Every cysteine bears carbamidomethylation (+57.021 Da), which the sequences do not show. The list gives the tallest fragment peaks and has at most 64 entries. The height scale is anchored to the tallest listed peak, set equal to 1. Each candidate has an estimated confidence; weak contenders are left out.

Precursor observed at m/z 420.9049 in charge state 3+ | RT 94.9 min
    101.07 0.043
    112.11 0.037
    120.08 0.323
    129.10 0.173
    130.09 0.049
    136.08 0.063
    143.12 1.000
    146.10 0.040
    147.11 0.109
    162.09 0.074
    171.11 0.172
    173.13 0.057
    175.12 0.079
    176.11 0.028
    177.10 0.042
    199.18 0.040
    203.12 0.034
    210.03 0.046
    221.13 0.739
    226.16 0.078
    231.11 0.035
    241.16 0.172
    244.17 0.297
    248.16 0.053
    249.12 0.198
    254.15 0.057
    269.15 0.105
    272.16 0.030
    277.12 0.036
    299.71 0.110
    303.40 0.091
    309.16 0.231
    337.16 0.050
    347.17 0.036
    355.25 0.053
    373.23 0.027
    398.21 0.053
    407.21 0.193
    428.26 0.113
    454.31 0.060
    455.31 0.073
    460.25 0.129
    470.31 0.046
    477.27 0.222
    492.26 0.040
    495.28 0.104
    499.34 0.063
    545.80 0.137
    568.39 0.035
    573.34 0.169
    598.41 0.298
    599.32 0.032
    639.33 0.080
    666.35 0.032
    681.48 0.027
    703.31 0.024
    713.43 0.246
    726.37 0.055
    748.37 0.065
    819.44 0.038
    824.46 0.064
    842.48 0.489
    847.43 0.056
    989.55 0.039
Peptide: GITFEDVRVPK [confident]
Mods: none
Chemical formula: C57H93N15O17
Theoretical neutral mass: 1259.6874 Da
Precursor mass error: +4.3 ppm
Explained intensity: 63%
Bonds covered: 8 of 10
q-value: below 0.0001
Source protein: Medium-chain specific acyl-CoA dehydrogenase, mitochondrial (Mcad, Q9VSA3)
Measured neutral mass: 1259.693 Da
Fragment matches:
    101.07 0.043 = ?
    112.11 0.037 = ?
    120.08 0.323 = F immonium
    129.10 0.173 = y1-H2O
    130.09 0.049 = y1-NH3
    136.08 0.063 = ?
    143.12 1.000 = a2
    146.10 0.040 = ?
    147.11 0.109 = y1
    162.09 0.074 = ?
    171.11 0.172 = b2
    173.13 0.057 = ?
    175.12 0.079 = ?
    176.11 0.028 = ?
    177.10 0.042 = ?
    199.18 0.040 = ?
    203.12 0.034 = ?
    210.03 0.046 = ?
    221.13 0.739 = TF-CO internal
    226.16 0.078 = y2-H2O
    231.11 0.035 = TF-H2O internal
    241.16 0.172 = ?
    244.17 0.297 = y2
    248.16 0.053 = ?
    249.12 0.198 = TF internal
    254.15 0.057 = b3-H2O
    269.15 0.105 = ?
    272.16 0.030 = b3
    277.12 0.036 = FE internal
    299.71 0.110 = y5 2+
    303.40 0.091 = ?
    309.16 0.231 = ?
    337.16 0.050 = ?
    347.17 0.036 = ?
    355.25 0.053 = VRV internal
    373.23 0.027 = ?
    398.21 0.053 = ?
    407.21 0.193 = ?
    428.26 0.113 = ?
    454.31 0.060 = ?
    455.31 0.073 = ?
    460.25 0.129 = ?
    470.31 0.046 = ?
    477.27 0.222 = ?
    492.26 0.040 = ?
    495.28 0.104 = y8 2+
    499.34 0.063 = y4
    545.80 0.137 = y9 2+
    568.39 0.035 = ?
    573.34 0.169 = ?
    598.41 0.298 = y5
    599.32 0.032 = ?
    639.33 0.080 = ?
    666.35 0.032 = ?
    681.48 0.027 = ?
    703.31 0.024 = ?
    713.43 0.246 = y6
    726.37 0.055 = ?
    748.37 0.065 = ?
    819.44 0.038 = ?
    824.46 0.064 = y7-H2O
    842.48 0.489 = y7
    847.43 0.056 = ?
    989.55 0.039 = y8

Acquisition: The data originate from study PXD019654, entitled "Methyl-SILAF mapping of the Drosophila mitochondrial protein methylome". Sampled organism(s): Drosophila melanogaster. Digestion: trypsin. These are HCD spectra.